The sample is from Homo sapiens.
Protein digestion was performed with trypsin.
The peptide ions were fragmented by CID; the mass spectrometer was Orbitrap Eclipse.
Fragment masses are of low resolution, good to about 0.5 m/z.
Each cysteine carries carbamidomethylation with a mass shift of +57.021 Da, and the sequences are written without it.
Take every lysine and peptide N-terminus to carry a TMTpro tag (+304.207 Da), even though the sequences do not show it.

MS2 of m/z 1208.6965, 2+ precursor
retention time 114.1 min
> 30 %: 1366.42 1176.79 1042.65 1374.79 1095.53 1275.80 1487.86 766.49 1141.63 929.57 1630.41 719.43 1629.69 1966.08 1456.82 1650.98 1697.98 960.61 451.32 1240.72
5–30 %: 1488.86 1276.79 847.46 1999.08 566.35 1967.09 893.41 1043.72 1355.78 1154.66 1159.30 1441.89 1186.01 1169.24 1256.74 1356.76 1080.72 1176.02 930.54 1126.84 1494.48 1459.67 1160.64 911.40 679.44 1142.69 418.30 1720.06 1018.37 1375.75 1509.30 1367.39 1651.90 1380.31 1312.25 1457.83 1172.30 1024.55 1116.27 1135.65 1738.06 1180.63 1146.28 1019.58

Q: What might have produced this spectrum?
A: ISVDQITDVVLYSLDK
Match confidence: high, 99%
Runners-up: none in contention

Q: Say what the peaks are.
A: 451.32: y1, 566.35: y2, 679.44: y3, 766.49: y4, 929.57: y5, 1042.65: y6, 1141.63: y7, 1240.72: y8, 1355.78: y9, 1456.82: y10, 1697.98: y12, 1999.08: y15, 418.30: b1, 719.43: b4, 847.46: b5, 960.61: b6, 1176.79: b8, 1275.80: b9, 1374.79: b10, 1487.86: b11, 1650.98: b12, 1738.06: b13, 1966.08: b15, 1024.55: y6-H2O, 1720.06: b13-H2O, 930.54: y5 isotope, 1043.72: y6 isotope, 1142.69: y7 isotope, 1276.79: b9 isotope, 1375.75: b10 isotope, 1457.83: y10 isotope, 1488.86: b11 isotope, 1651.90: b12 isotope, 1967.09: b15 isotope

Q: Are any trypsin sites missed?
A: Count: 0.

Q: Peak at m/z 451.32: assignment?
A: m/z 451.32, ion y1, the last residue (K), charge 1+.

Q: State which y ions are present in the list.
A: y1, y2, y3, y4, y5, y6, y7, y8, y9, y10, y12 and y15.

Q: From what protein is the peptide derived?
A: Arrestin-C (ARR3, P36575), residues 230 to 245.